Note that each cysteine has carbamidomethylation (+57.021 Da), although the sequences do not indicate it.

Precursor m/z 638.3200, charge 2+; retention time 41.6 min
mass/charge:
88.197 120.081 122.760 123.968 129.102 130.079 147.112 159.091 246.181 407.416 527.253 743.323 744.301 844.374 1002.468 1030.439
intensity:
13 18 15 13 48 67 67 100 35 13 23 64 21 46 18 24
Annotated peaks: y1 (147.112); y2 (246.181); b5 (527.253); b7 (743.323); b8 (844.374); b9 (1030.439); y1-H2O (129.102); imm. W (159.091)
Peptide matches:
1. RAPSDTDTWVK 99%
Elemental formula: C55H86N16O19; Calculated mass: 1274.6255 Da; Intensity explained: 69%; Bonds covered: 5 of 10; Protein: 1,4-beta-N-acetylmuramidase, putative (lytC, A0A0H2ZNC0); Position in protein: 397-407; Protein's organism: Streptococcus pneumoniae; Neutral mass: 1274.625 Da

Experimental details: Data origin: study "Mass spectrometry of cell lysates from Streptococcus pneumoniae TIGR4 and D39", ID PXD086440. Species listed for the study: Streptococcus pneumoniae TIGR4 and Streptococcus pneumoniae D39. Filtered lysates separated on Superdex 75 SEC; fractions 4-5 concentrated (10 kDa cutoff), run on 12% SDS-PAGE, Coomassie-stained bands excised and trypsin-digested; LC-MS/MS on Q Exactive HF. Experimental condition: strain: D39; genotype: wild type; material: cell lysate; extract: size-exclusion fractions 4-5, >10 kDa, SDS-PAGE band. Digestion protease: trypsin. Measured on Q Exactive HF.